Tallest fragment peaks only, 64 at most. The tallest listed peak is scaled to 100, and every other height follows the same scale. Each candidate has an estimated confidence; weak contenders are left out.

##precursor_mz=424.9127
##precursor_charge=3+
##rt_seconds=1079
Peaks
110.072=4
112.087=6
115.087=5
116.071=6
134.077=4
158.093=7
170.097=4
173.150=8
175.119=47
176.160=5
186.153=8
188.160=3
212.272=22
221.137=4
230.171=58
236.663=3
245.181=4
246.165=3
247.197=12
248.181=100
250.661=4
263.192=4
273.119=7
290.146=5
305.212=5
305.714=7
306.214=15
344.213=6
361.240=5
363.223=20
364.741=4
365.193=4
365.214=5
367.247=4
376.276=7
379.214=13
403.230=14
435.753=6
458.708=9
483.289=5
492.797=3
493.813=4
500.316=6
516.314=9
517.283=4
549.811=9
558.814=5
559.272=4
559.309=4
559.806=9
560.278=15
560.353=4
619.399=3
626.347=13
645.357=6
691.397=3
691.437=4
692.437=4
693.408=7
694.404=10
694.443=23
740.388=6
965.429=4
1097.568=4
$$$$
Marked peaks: 175.119: y1, 290.146: y2, 403.230: y3, 516.314: y4, 645.357: y5, 344.213: b1, 500.316: b2, 250.661: b2 2+, 379.214: b4 2+, 435.753: b5 2+, 549.811: b7 2+, 158.093: y1-NH3, 273.119: y2-NH3, 483.289: b2-NH3, 740.388: b4-NH3, 112.087: immonium R-NH3, 230.171: tag ion
Candidate peptides:
* (+229.16)-NRQELLDR (confidence 99%)
Intensity explained: 34%
Bonds covered: 7 of 7
Source protein: Nitrate import ATP-binding protein NrtC (nrtC, P38045)
Protein positions: 589-596
Organism: Synechococcus elongatus

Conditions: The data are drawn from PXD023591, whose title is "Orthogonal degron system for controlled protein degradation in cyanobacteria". The origin of the sample is Synechococcus elongatus PCC 7942 = FACHB-805. Protein cleavage by trypsin.